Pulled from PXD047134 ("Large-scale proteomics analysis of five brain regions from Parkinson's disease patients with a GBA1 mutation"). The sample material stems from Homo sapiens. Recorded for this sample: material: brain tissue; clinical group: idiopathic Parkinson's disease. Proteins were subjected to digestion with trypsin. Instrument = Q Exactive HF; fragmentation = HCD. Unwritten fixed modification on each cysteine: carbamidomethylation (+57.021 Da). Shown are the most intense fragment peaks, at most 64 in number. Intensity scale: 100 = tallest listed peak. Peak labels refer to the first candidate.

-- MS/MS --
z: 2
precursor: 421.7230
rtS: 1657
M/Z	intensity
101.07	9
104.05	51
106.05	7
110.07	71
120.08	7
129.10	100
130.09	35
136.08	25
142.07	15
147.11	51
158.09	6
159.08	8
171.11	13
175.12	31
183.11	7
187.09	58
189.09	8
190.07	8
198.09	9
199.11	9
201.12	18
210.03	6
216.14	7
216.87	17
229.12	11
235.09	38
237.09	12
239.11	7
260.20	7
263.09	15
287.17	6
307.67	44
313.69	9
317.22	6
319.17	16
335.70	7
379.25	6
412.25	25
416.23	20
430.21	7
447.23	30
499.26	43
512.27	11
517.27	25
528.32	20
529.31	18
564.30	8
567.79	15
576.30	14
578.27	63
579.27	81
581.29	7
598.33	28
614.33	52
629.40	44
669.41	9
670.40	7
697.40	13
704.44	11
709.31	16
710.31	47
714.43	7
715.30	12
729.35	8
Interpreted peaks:
- 175.12: y1 +R
- 416.23: y4 +SGP
- 517.27: y5 +T
- 614.33: y6 +P
- 307.67: y6++
- 729.35: y7 +D
- 229.12: b2 +ID
- 158.09: y1-NH3
- 499.26: y5-H2O
- 201.12: a2
Peptide: IDPTSGPR [near certain]
Molecular formula: C35H59N11O13
Monoisotopic mass: 841.4294 Da
Precursor error: +2.4 ppm
Matched intensity: 18%
Bond coverage: 5 of 7
Protein: LIM domain only protein 7 (LMO7, Q8WWI1)
Protein positions: 475-482
Observed mass: 841.431 Da
Residues the ladder does not order: S5-P7
Another precursor seems to contribute: MMMQSGR, charge 2, m/z 420.68; its peaks: b2 263.09, y3 319.17, y4 447.23, y5 578.27, y6 709.31